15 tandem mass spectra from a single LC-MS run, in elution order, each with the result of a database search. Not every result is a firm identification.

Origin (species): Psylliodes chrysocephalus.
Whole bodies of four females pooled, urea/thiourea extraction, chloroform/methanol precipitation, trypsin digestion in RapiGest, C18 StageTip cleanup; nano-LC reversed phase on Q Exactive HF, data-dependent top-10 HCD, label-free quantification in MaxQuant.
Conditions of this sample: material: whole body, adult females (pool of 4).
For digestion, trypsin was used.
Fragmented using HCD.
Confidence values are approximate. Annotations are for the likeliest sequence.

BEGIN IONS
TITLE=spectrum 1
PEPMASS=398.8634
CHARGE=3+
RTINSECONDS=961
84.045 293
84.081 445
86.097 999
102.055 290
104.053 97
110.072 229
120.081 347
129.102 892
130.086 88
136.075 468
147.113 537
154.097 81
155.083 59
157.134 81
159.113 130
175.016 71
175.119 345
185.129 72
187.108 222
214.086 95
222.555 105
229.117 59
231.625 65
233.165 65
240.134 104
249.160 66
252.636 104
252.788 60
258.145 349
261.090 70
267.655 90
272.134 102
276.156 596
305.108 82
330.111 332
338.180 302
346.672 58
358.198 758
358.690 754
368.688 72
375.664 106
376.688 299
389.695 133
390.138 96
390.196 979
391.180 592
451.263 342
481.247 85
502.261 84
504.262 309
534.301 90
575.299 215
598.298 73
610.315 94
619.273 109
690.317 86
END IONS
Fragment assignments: 147.113 [y1]; 276.156 [y2]; 391.180 [y3]; 504.262 [y4]; 252.636 [y4(2+)]; 575.299 [y5]; 619.273 [b5]; 690.317 [b6]; 129.102 [y1-18]; 130.086 [y1-17]; 258.145 [y2-18]; 84.045 [immonium E-18]; 84.081 [immonium K-17]; 86.097 [immonium L/I]; 102.055 [immonium E]; 104.053 [immonium M]
Matches:
1. TKMEEAIDEK via the M+1 peak | 99%
Mods: none
Intensity explained: 44%
Bonds covered: 5 of 9
From protein: Endoplasmic reticulum chaperone BIP (PSYICH_LOCUS7878, A0A9P0CZ49)
Species: Psylliodes chrysocephalus
Observed mass: 1193.568 Da (M+1 peak)
Residues whose order the peaks leave open: T1-E5

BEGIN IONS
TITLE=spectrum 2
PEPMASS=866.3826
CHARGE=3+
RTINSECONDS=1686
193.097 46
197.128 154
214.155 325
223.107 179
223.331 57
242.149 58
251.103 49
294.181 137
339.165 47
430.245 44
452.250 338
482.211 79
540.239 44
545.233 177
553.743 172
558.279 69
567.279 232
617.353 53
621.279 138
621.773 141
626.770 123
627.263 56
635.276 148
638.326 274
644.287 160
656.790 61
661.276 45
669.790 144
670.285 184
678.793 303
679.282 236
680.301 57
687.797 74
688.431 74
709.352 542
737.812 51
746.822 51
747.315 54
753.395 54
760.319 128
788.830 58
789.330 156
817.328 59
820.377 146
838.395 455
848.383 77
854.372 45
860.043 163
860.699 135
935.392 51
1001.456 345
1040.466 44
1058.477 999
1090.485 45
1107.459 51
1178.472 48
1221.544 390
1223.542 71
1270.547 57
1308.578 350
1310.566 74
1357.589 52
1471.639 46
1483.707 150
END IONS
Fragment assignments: 294.181 [y2]; 452.250 [y4]; 567.279 [y5]; 709.352 [y7]; 838.395 [y8]; 1001.456 [y9]; 1058.477 [y10]; 1221.544 [y11]; 1308.578 [y12]; 1471.639 [y13]; 242.149 [b2]; 644.287 [b11(2+)]; 687.797 [b12(2+)]; 820.377 [y8-18]; 1040.466 [y10-18]; 339.165 [b3-18]; 848.383 [b7-17]; 482.211 [b8-17(2+)]; 1107.459 [b10-17]; 553.743 [b10-18(2+)]; 1270.547 [b11-17]; 635.276 [b11-18(2+)]; 678.793 [b12-18(2+)]; 679.282 [b12-17(2+)]; 760.319 [b13-18(2+)]; 788.830 [b14-18(2+)]; 789.330 [b14-17(2+)]; 935.392 [b16-17(2+)]; 214.155 [a2]; 860.043 [parent-17(3+)]; 223.107 [int. SY-28]; 251.103 [int. SY]
Matches:
1. QIDKHNEDGSYSYGYEAADGTFK via the M+2 peak | 99%
Mods: none
Intensity explained: 70%
Bonds covered: 11 of 22
From protein: Cuticular protein (PSYICH_LOCUS275, A0A9P0CGM0)
Species: Psylliodes chrysocephalus
Observed mass: 2596.126 Da (M+2 peak)
Residues whose order the peaks leave open: Q1-I2, D3-S10, G20-T21, F22-K23

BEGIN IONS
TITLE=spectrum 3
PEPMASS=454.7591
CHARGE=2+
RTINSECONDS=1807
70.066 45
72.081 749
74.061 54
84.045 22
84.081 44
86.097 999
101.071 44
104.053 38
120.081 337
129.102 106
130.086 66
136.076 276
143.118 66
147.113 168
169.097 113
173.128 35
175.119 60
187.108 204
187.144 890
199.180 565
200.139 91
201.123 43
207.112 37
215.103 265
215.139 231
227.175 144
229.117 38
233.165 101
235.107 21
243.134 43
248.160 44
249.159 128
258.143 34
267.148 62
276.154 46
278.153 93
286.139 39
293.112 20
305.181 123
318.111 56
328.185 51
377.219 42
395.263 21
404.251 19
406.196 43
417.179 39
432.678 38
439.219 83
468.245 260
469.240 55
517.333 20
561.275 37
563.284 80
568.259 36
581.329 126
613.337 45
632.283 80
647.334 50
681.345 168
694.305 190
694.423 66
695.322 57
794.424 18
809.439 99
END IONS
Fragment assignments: 147.113 [y1]; 276.154 [y2]; 439.219 [y3]; 568.259 [y4]; 681.345 [y5]; 794.424 [y6]; 227.175 [b2]; 129.102 [y1-18]; 130.086 [y1-17]; 258.143 [y2-18]; 199.180 [a2]; 406.196 [int. LEY]; 84.045 [immonium E-18]; 84.081 [immonium K-17]; 86.097 [immonium L/I]; 136.076 [immonium Y]
Matches:
1. LILEYEK via the M+1 peak | 90%
Mods: none
Intensity explained: 34%
Bonds covered: 6 of 6
From protein: Elongation factor G, mitochondrial (PSYICH_LOCUS13301, A0A9P0DBA2)
Species: Psylliodes chrysocephalus
Observed mass: 907.504 Da (M+1 peak)
Residues whose order the peaks leave open: none

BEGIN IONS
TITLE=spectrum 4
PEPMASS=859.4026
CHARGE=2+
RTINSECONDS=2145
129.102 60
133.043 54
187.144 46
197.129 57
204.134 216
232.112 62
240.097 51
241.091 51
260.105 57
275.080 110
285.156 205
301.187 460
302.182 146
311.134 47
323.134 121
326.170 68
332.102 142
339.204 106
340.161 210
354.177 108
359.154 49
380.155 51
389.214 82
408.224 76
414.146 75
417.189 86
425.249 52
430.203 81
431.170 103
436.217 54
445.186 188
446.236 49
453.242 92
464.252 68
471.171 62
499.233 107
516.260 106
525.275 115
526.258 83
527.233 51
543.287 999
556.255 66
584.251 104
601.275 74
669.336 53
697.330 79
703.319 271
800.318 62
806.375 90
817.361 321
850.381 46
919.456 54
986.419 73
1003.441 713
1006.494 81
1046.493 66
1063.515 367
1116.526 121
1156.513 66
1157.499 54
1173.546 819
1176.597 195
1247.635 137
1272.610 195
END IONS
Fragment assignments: 204.134 [y2]; 389.214 [y4]; 446.236 [y5]; 543.287 [y6]; 703.319 [y7]; 817.361 [y8]; 1003.441 [y9]; 1116.526 [y10]; 1173.546 [y11]; 1272.610 [y12]; 285.156 [b3]; 445.186 [b4]; 601.275 [b6]; 129.102 [y1-18]; 526.258 [y6-17]; 986.419 [y9-17]; 527.233 [b5-17]; 584.251 [b6-17]; 697.330 [b7-17]; 417.189 [a4]; 850.381 [parent-17(2+)]; 232.112 [int. C[Carbamidomethyl]V-28]; 260.105 [int. C[Carbamidomethyl]V]; 275.080 [int. NC[Carbamidomethyl]]; 332.102 [int. GNC[Carbamidomethyl]]; 340.161 [int. PGGQ]; 431.170 [int. GNC[Carbamidomethyl]V]; 133.043 [immonium C(cam)]
Matches:
1. IGNC[Carbamidomethyl]VGIWNC[Carbamidomethyl]PGGQGK via the M+1 peak | 99%
Mods: carbamidomethylation on C4 and carbamidomethylation on C10
Intensity explained: 61%
Bonds covered: 11 of 15
From protein: Glycoside hydrolase family protein 48 (PSYICH_LOCUS4914, A0A9P0CRY6)
Species: Psylliodes chrysocephalus
Observed mass: 1716.791 Da (M+1 peak)
Residues whose order the peaks leave open: I1-N3, G13-Q14, G15-K16

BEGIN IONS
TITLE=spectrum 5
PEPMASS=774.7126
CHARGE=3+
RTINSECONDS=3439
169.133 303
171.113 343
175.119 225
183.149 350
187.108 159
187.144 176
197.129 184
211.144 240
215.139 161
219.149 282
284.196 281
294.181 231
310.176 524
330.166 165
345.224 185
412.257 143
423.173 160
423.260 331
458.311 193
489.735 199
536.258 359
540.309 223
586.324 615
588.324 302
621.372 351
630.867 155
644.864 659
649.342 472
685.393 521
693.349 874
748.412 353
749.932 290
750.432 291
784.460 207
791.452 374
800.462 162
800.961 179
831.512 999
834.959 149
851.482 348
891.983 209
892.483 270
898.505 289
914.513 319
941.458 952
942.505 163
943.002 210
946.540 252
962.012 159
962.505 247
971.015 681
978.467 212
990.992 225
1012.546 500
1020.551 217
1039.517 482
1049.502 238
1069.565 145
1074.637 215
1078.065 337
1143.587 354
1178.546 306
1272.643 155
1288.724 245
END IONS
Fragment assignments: 310.176 [y2]; 423.260 [y3]; 586.324 [y4]; 685.393 [y5]; 784.460 [y6]; 898.505 [y7]; 1012.546 [y8]; 1143.587 [y9]; 423.173 [b4]; 536.258 [b5]; 649.342 [b6]; 748.412 [b7]; 978.467 [b9]; 489.735 [b9(2+)]; 1049.502 [b10]; 1178.546 [b11]
Matches:
1. GNHNLLVDDAEMNNVVYLYK via the M+1 peak | 99%
Mods: none
Intensity explained: 28%
Bonds covered: 14 of 19
From protein: C-CAP/cofactor C-like domain-containing protein (PSYICH_LOCUS6507, A0A9P0CT59)
Species: Psylliodes chrysocephalus
Observed mass: 2321.116 Da (M+1 peak)
Residues whose order the peaks leave open: G1-N4, Y19-K20

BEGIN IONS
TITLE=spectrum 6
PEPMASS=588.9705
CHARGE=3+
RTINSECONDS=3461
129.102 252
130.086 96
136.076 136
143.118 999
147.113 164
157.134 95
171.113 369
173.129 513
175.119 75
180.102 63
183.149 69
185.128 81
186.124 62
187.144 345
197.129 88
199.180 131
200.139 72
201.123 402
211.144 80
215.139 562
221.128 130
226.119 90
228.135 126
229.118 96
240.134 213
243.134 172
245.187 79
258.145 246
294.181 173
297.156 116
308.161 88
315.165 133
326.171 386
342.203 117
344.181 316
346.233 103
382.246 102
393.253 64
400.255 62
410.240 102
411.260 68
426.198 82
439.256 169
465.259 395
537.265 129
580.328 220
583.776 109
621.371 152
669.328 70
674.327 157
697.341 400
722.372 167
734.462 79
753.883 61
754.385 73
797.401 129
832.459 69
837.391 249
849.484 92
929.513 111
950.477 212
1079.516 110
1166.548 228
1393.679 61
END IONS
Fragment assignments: 147.113 [y1]; 294.181 [y2]; 537.265 [y4]; 674.327 [y5]; 837.391 [y6]; 950.477 [y7]; 1079.516 [y8]; 1166.548 [y9]; 583.776 [y9(2+)]; 1393.679 [y12]; 697.341 [y12(2+)]; 753.883 [y13(2+)]; 797.401 [y14(2+)]; 171.113 [b2]; 258.145 [b3]; 129.102 [y1-18]; 130.086 [y1-17]; 240.134 [b3-18]; 410.240 [b5-18]; 143.118 [a2]; 228.135 [int. LGG]; 315.165 [int. SLGG]; 136.076 [immonium Y]; 754.385 [y13(2+) isotope]
Matches:
1. GISLGGLSEIYHNEFK via the M+1 peak | 99%
Mods: none
Intensity explained: 44%
Bonds covered: 11 of 15
From protein: Cytochrome P450 (PSYICH_LOCUS15436, A0A9P0DF42)
Species: Psylliodes chrysocephalus
Observed mass: 1763.890 Da (M+1 peak)
Residues whose order the peaks leave open: G1-I2, G5-L7, N13-E14

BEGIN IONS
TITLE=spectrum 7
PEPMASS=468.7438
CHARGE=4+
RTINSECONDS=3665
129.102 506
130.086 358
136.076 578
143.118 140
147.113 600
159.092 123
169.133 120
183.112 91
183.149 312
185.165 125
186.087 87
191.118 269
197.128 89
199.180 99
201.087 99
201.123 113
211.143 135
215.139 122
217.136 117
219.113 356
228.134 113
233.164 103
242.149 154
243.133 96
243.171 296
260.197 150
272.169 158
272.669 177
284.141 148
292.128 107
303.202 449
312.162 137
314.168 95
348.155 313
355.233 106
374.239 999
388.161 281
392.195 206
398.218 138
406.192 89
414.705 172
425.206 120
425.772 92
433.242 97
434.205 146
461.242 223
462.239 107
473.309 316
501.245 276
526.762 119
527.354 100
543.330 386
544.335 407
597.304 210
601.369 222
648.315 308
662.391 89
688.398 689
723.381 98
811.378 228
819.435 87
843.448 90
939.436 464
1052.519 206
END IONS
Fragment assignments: 147.113 [y1]; 303.202 [y3]; 374.239 [y4]; 473.309 [y5]; 601.369 [y7]; 688.398 [y8]; 819.435 [y9]; 388.161 [b3]; 501.245 [b4]; 648.315 [b5]; 811.378 [b6]; 406.192 [b6(2+)]; 939.436 [b7]; 1052.519 [b8]; 526.762 [b8(2+)]; 129.102 [y1-18]; 130.086 [y1-17]; 228.134 [int. GAV]; 242.149 [int. QI]; 292.128 [int. YQ]; 398.218 [int. HIF]; 136.076 [immonium Y]
Matches:
1. SYHIFYQIMSGAVAGVK via the M+1 peak | 99%
Mods: none
Intensity explained: 52%
Bonds covered: 12 of 16
From protein: Myosin heavy chain, muscle (PSYICH_LOCUS1747, A0A9P0CBR1)
Species: Psylliodes chrysocephalus
Observed mass: 1870.946 Da (M+1 peak)
Residues whose order the peaks leave open: S1-H3, G11-A12, G15-V16

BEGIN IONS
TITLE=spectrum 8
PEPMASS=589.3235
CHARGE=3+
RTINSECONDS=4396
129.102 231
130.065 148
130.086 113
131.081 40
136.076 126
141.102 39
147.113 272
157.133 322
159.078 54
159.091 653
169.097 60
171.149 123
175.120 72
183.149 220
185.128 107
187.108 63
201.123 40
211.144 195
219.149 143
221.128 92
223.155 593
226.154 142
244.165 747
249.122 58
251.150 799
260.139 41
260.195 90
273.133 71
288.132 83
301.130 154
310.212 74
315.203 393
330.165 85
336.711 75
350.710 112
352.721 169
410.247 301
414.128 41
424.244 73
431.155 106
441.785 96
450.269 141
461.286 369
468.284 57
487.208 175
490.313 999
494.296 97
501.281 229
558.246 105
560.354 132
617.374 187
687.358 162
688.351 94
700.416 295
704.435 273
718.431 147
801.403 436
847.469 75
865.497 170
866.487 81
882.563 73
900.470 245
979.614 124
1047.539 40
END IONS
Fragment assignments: 147.113 [y1]; 244.165 [y2]; 315.203 [y3]; 501.281 [y4]; 687.358 [y5]; 801.403 [y6]; 900.470 [y7]; 1047.539 [y8]; 251.150 [b2]; 461.286 [b4]; 560.354 [b5]; 617.374 [b6]; 865.497 [b8]; 129.102 [y1-18]; 130.086 [y1-17]; 226.154 [y2-18]; 700.416 [b7-18]; 350.710 [b7-18(2+)]; 424.244 [b8-18(2+)]; 223.155 [a2]; 131.081 [int. GT-28]; 141.102 [int. AP-28]; 159.078 [int. GT]; 169.097 [int. AP]; 183.149 [int. IP-28]; 211.144 [int. IP]; 221.128 [int. TF-28]; 249.122 [int. TF]; 273.133 [int. NW-28]; 301.130 [int. NW]; 310.212 [int. PIV]; 468.284 [int. PIVGT]; 487.208 [int. NWW]; 558.246 [int. NWWA]; 159.091 [immonium W]
Matches:
1. HIPIVGTFVNWWAPK via the M+1 peak | 99%
Mods: none
Intensity explained: 64%
Bonds covered: 12 of 14
From protein: Pyridoxal-dependent decarboxylase domain-containing protein 1 (PSYICH_LOCUS11865, A0A9P0D9H1)
Species: Psylliodes chrysocephalus
Observed mass: 1764.949 Da (M+1 peak)
Residues whose order the peaks leave open: H1-I2, P3-I4

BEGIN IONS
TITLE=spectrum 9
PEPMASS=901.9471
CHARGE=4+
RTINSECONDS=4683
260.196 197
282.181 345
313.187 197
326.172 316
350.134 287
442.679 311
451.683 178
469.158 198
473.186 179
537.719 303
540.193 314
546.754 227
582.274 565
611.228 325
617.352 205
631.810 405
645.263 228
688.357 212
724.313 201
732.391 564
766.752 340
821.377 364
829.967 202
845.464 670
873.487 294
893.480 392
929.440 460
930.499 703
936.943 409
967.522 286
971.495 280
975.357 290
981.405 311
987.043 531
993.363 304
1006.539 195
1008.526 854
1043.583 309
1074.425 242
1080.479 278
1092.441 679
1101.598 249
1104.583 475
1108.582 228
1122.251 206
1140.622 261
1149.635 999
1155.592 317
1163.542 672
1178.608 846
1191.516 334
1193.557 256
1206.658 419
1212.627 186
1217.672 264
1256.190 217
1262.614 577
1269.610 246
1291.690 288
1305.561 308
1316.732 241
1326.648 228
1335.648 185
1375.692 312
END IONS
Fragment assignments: 967.522 [y8]; 1104.583 [y9]; 1217.672 [y10]; 1316.732 [y11]; 829.967 [y15(2+)]; 873.487 [y16(2+)]; 930.499 [y17(2+)]; 987.043 [y18(2+)]; 1043.583 [y19(2+)]; 1149.635 [y21(2+)]; 766.752 [y21(3+)]; 1206.658 [y22(2+)]; 1256.190 [y23(2+)]; 473.186 [b4]; 645.263 [b6]; 993.363 [b9]; 1092.441 [b10]; 1191.516 [b11]; 1305.561 [b12]; 929.440 [b17(2+)]; 1193.557 [b23(2+)]; 971.495 [b27(3+)]; 1140.622 [y21-18(2+)]; 975.357 [b9-18]; 1074.425 [b10-18]; 537.719 [b10-18(2+)]; 313.187 [int. VVN]; 326.172 [int. PDI]
Matches:
1. GHDYTASC[Carbamidomethyl]TVVNPDIINSSGVVVLHYLQSVTTR via the M+2 peak | 85%
Mods: carbamidomethylation on C8
Intensity explained: 44%
Bonds covered: 16 of 32
From protein: Uncharacterized protein (PSYICH_LOCUS6138, A0A9P0CTA2)
Species: Psylliodes chrysocephalus
Observed mass: 3603.759 Da (M+2 peak)
Residues whose order the peaks leave open: G1-Y4, T5-A6, S7-T9, P13-D14, S19-V22, Y26-L27, Q28-R33

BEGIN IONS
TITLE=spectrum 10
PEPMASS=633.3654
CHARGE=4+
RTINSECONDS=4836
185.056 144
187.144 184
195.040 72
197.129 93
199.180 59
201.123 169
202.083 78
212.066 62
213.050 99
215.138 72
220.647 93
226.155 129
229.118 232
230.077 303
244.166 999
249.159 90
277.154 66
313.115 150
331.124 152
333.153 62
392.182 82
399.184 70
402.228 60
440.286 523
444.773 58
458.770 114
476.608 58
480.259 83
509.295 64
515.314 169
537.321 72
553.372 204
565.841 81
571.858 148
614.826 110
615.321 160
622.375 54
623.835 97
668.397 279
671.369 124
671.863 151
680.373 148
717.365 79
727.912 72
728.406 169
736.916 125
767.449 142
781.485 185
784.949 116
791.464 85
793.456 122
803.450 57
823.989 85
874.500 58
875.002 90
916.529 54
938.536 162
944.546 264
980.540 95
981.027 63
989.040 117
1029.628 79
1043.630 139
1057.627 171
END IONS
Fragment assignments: 244.166 [y2]; 440.286 [y4]; 220.647 [y4(2+)]; 553.372 [y5]; 668.397 [y6]; 781.485 [y7]; 944.546 [y8]; 1057.627 [y9]; 1043.630 [y18(2+)]; 230.077 [b2]; 331.124 [b3]; 623.835 [b11(2+)]; 680.373 [b12(2+)]; 736.916 [b13(2+)]; 793.456 [b14(2+)]; 989.040 [b17(2+)]; 226.155 [y2-18]; 212.066 [b2-18]; 213.050 [b2-17]; 313.115 [b3-18]; 614.826 [b11-18(2+)]; 615.321 [b11-17(2+)]; 671.369 [b12-18(2+)]; 671.863 [b12-17(2+)]; 727.912 [b13-18(2+)]; 728.406 [b13-17(2+)]; 784.949 [b14-17(2+)]; 980.540 [b17-17(2+)]; 202.083 [a2]; 187.144 [int. TI-28]; 197.129 [int. PV]; 201.123 [int. LD-28]; 215.138 [int. TI]; 229.118 [int. LD]; 249.159 [int. IY-28]; 277.154 [int. IY]; 392.182 [int. YLD]
Matches:
1. DNTIGELLRPHLIIYLDIPVPK via the M+1 peak | 99%
Mods: none
Intensity explained: 73%
Bonds covered: 12 of 21
From protein: NADH dehydrogenase [ubiquinone] 1 alpha subcomplex subunit 10, mitochondrial (PSYICH_LOCUS6308, A0A9P0CRQ9)
Species: Psylliodes chrysocephalus
Observed mass: 2529.432 Da (M+1 peak)
Residues whose order the peaks leave open: D1-N2, G5-H11, P19-V20, P21-K22

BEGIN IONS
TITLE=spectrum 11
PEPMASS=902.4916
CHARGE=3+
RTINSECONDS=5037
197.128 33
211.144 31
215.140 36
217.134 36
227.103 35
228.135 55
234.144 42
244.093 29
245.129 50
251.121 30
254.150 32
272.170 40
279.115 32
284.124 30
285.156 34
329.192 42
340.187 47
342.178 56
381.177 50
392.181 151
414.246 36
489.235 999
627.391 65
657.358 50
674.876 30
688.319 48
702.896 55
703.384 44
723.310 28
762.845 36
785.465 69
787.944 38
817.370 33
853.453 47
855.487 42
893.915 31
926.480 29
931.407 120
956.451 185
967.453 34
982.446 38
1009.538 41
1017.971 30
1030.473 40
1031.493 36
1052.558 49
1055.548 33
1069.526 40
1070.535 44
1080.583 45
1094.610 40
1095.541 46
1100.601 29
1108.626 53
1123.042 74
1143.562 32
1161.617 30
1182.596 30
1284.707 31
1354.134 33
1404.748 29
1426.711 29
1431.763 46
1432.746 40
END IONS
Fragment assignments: 392.181 [y3]; 489.235 [y4]; 627.391 [b6]; 855.487 [b8]; 1284.707 [b12]; 1431.763 [b13]; 1108.626 [b20(2+)]; 1080.583 [y19-17(2+)]; 340.187 [int. PEL]; 342.178 [int. PPF]; 657.358 [int. PELFGL]
Matches:
1. KNATLVLDSLTQFKPELFGLPPFE via the M+1 peak | 75%
Observed mass: 2704.453 Da (M+1 peak)

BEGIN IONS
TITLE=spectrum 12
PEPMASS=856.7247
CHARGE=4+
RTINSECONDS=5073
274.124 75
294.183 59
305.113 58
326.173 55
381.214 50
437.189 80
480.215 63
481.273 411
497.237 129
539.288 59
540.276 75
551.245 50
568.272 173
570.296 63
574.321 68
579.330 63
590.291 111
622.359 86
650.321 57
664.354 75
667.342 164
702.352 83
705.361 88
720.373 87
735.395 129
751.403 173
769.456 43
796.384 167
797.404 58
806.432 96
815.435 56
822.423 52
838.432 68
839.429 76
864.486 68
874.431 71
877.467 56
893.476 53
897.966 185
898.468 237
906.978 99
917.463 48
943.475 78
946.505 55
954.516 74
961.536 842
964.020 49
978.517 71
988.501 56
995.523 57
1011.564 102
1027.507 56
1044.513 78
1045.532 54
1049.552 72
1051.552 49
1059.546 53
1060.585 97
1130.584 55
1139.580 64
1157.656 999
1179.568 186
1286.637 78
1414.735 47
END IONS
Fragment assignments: 622.359 [y5]; 751.403 [y6]; 864.486 [y7]; 961.536 [y8]; 481.273 [y8(2+)]; 1157.656 [y10]; 579.330 [y10(2+)]; 497.237 [b5]; 568.272 [b6]; 667.342 [b7]; 796.384 [b8]; 1044.513 [b10]; 1286.637 [b12]; 1414.735 [b13]; 906.978 [b17(2+)]; 480.215 [b5-17]; 551.245 [b6-17]; 650.321 [b7-17]; 1139.580 [b11-18]; 897.966 [b17-18(2+)]; 898.468 [b17-17(2+)]; 954.516 [b18-18(2+)]; 540.276 [a6]; 294.183 [int. PVP]; 539.288 [int. PIEAQ]; 702.352 [int. PIEAQY]
Matches:
1. NPDGLAVEFTIEKPTLSILNLPVPIEAQYIK via the M+1 peak | 70%
2. NPDGLAVEFTIEKPTLSILN[Deamidated]LPVPIEAQYIK | 20%
The extra dalton could be deamidation or an isotope peak.
From protein: Uncharacterized protein (PSYICH_LOCUS8387, A0A9P0D1C8)
Species: Psylliodes chrysocephalus
Observed mass: 3422.870 Da (M+1 peak)

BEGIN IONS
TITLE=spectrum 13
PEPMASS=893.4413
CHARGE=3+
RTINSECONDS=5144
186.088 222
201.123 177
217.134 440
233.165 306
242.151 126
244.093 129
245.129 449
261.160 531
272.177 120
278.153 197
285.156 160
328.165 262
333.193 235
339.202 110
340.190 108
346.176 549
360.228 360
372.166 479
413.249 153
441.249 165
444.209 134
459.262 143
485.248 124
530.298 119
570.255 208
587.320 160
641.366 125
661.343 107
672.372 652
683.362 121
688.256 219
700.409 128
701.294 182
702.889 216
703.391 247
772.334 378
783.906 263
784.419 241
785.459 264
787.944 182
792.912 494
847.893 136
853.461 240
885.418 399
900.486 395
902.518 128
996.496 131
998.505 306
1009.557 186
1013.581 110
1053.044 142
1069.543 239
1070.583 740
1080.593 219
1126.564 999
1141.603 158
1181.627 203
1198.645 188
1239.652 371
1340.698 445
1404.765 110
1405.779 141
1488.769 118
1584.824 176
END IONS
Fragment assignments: 333.193 [y2]; 672.372 [y5]; 785.459 [y6]; 900.486 [y7]; 1013.581 [y8]; 1070.583 [y9]; 1198.645 [y10]; 261.160 [b2]; 360.228 [b3]; 1181.627 [y10-17]; 661.343 [b6-18]; 233.165 [a2]
Matches:
1. FLVMSTPMESN[Deamidated]ELQGLDLPELWK | 85%
Mods: deamidation on N11
Intensity explained: 25%
Bonds covered: 9 of 22
From protein: Motile sperm domain-containing protein 2 (PSYICH_LOCUS6164, A0A9P0CT26)
Species: Psylliodes chrysocephalus
Observed mass: 2677.302 Da
Residues whose order the peaks leave open: F1-L2, M4-L13, P19-L21, W22-K23

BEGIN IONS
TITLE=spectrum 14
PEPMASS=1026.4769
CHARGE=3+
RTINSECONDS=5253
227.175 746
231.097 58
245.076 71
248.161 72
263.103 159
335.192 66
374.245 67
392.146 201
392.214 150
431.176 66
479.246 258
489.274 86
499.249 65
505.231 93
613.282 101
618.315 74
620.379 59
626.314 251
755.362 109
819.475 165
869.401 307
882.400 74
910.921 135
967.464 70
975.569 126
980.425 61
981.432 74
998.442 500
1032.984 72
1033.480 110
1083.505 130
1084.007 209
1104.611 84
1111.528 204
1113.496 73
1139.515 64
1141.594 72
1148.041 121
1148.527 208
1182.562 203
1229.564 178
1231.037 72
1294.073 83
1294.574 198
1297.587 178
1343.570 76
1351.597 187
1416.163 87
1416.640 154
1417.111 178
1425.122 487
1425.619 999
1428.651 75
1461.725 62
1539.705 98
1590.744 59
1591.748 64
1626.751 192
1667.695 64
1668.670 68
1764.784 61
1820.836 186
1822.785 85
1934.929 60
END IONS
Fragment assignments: 248.161 [y2]; 335.192 [y3]; 392.214 [y4]; 479.246 [y5]; 626.314 [y6]; 755.362 [y7]; 869.401 [y8]; 998.442 [y9]; 1111.528 [y10]; 1182.562 [y11]; 1297.587 [y12]; 1539.705 [y14]; 1626.751 [y15]; 882.400 [y16(2+)]; 1820.836 [y17]; 910.921 [y17(2+)]; 967.464 [y18(2+)]; 1032.984 [y19(2+)]; 1083.505 [y20(2+)]; 1148.041 [y21(2+)]; 1229.564 [y22(2+)]; 1294.073 [y23(2+)]; 1351.597 [y24(2+)]; 1425.122 [y25(2+)]; 227.175 [b2]; 374.245 [b3]; 489.274 [b4]; 618.315 [b5]; 980.425 [y9-18]; 981.432 [y9-17]; 1139.515 [y21-17(2+)]; 231.097 [int. ET]; 245.076 [int. DE]; 263.103 [int. FD]; 392.146 [int. FDE]; 505.231 [int. IFDE]; 1033.480 [y19(2+) isotope]; 1084.007 [y20(2+) isotope]; 1294.574 [y23(2+) isotope]; 1425.619 [y25(2+) isotope]
Matches:
1. LIFDEYETMIGHSIEDAIENEFSGSTK via the M+2 peak | 99%
Mods: none
Intensity explained: 78%
Bonds covered: 23 of 26
From protein: Annexin (PSYICH_LOCUS1596, A0A9P0CGE6)
Species: Psylliodes chrysocephalus
Observed mass: 3076.409 Da (M+2 peak)
Residues whose order the peaks leave open: I14-E15, T26-K27

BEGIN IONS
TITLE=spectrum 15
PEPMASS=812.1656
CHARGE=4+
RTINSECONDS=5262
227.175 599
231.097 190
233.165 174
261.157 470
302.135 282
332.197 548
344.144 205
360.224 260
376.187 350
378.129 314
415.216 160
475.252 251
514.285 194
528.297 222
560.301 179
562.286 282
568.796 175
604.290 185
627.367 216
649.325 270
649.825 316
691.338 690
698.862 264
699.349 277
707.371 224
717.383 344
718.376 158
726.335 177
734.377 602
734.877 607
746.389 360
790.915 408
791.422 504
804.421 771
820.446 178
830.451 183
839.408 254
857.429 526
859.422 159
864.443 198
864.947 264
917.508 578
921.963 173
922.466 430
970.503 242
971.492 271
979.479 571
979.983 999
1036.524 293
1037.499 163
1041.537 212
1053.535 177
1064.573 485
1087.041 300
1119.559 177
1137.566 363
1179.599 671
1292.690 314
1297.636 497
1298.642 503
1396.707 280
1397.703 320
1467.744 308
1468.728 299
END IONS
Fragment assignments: 261.157 [y2]; 360.224 [y3]; 475.252 [y4]; 604.290 [y5]; 717.383 [y6]; 830.451 [y7]; 1297.636 [y11]; 649.325 [y11(2+)]; 1396.707 [y12]; 698.862 [y12(2+)]; 1467.744 [y13]; 734.377 [y13(2+)]; 790.915 [y14(2+)]; 864.443 [y15(2+)]; 921.963 [y16(2+)]; 979.479 [y17(2+)]; 227.175 [b2]; 528.297 [b5]; 627.367 [b6]; 857.429 [b8]; 970.503 [b9]; 839.408 [b8-18]; 1053.535 [b10-18]; 302.135 [int. TEA]; 332.197 [int. FLA]; 344.144 [int. DDI]; 376.187 [int. DFL]; 378.129 [int. DDF]; 415.216 [int. LTEA]; 649.825 [y11(2+) isotope]; 734.877 [y13(2+) isotope]; 791.422 [y14(2+) isotope]; 864.947 [y15(2+) isotope]; 922.466 [y16(2+) isotope]; 979.983 [y17(2+) isotope]; 1298.642 [y11 isotope]; 1397.703 [y12 isotope]
Matches:
1. ILTEAVDDITTIDDFLAVSENHILEDVNK via the M+3 peak | 99%
Mods: none
Intensity explained: 62%
Bonds covered: 18 of 28
From protein: Catenin alpha (PSYICH_LOCUS4580, A0A9P0CQ67)
Species: Psylliodes chrysocephalus
Observed mass: 3244.633 Da (M+3 peak)
Residues whose order the peaks leave open: T3-A5, T10-I12, S19-H22, N28-K29